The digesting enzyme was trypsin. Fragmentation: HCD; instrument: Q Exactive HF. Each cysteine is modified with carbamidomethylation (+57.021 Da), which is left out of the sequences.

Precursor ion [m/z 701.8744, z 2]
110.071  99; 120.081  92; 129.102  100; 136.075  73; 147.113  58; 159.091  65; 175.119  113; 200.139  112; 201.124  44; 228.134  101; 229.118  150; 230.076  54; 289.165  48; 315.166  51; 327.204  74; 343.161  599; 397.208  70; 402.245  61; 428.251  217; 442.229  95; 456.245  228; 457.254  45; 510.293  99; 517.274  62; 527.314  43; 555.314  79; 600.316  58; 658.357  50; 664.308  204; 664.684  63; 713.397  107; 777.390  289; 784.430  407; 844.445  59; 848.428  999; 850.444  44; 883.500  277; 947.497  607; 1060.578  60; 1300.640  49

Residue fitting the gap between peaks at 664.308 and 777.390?
That is a gap of 113.082, so it matches leucine or isoleucine (L/I) (residue mass 113.084).

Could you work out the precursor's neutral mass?
Neutral mass = 2 × (m/z − 1.00728) = 1401.734 Da.

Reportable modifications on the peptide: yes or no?
Yes, specifically oxidation on M8.

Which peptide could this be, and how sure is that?
LDNLVAIM(ox)DINR, confident, 99%

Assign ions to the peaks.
{"175.119": "y1+", "200.139": "internal NL-CO", "201.124": "a2+", "228.134": "internal NL", "229.118": "b2+", "230.076": "internal DN", "289.165": "y2+", "315.166": "a3+", "327.204": "internal NLV", "343.161": "b3+", "402.245": "y3+", "428.251": "a4+", "442.229": "internal DNLV", "456.245": "b4+", "517.274": "y4+", "555.314": "b5+", "664.308": "y5+", "713.397": "y6-CH4SO+", "777.390": "y6+", "784.430": "y7-CH4SO+", "848.428": "y7+", "883.500": "y8-CH4SO+", "947.497": "y8+", "1060.578": "y9+"}